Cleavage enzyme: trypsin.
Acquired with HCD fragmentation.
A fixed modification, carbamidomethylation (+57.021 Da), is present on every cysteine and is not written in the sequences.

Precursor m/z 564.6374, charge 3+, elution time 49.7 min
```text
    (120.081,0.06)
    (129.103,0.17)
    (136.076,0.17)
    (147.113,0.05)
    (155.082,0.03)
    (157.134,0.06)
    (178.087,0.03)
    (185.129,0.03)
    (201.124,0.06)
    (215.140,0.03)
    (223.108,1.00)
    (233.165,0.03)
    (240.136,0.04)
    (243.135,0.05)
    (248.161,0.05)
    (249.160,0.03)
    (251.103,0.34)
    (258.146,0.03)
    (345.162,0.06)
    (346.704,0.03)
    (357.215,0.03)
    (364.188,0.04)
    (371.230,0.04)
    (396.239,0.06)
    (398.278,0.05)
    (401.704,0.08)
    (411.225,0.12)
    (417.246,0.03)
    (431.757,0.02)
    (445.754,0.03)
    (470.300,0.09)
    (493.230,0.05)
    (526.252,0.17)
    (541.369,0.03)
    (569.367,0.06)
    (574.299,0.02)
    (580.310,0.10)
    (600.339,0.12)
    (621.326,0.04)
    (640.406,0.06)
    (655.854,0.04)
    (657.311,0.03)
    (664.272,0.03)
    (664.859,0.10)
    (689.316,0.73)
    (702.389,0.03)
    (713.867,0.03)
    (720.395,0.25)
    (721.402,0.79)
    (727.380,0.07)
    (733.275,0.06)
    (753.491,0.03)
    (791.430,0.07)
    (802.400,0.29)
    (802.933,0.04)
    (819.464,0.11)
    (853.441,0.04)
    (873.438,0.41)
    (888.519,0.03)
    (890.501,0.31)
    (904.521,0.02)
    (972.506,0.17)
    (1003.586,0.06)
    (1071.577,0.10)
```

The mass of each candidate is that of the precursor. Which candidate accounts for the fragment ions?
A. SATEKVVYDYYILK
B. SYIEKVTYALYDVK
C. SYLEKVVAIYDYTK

C fits best.

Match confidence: secure, 99%
Fragment ions:
| m/z | ion |
|---|---|
| 223.108 | a2 |
| 721.402 | y12^2+ |
| 689.316 | y5 |
| 873.438 | y7 |
| 251.103 | b2 |
| 890.501 | b8 |
| 802.400 | y6 |
| 720.395 | b6 |
| 526.252 | y4 |
| 136.076 | Imm-Y |
| 972.506 | y8 |
| 129.103 | y1-H2O |
| 600.339 | y10^2+ |
| 411.225 | y3 |
| 819.464 | b7 |
| 1071.577 | y9 |
| 664.859 | y11^2+ |
| 470.300 | internal LEKV |
| 401.704 | y6^2+ |
| 345.162 | y5^2+ |
| 157.134 | internal AI-CO |
| 1003.586 | b9 |
| 493.230 | b4 |
| 243.135 | internal LE |
| 248.161 | y2 |
| 147.113 | y1 |
| 398.278 | internal KVVA |
| 364.188 | b3 |
| 655.854 | y11-H2O^2+ |
| 240.136 | internal EK-H2O |
| 802.933 | y13^2+ |
| 621.326 | b5 |
| 371.230 | internal LEK |
| 445.754 | b8^2+ |
| 702.389 | b6-H2O |
| 215.140 | internal LE-CO |
| 713.867 | b12-H2O^2+ |
| 185.129 | internal AI |
| 258.146 | internal EK |
| 357.215 | internal EKV |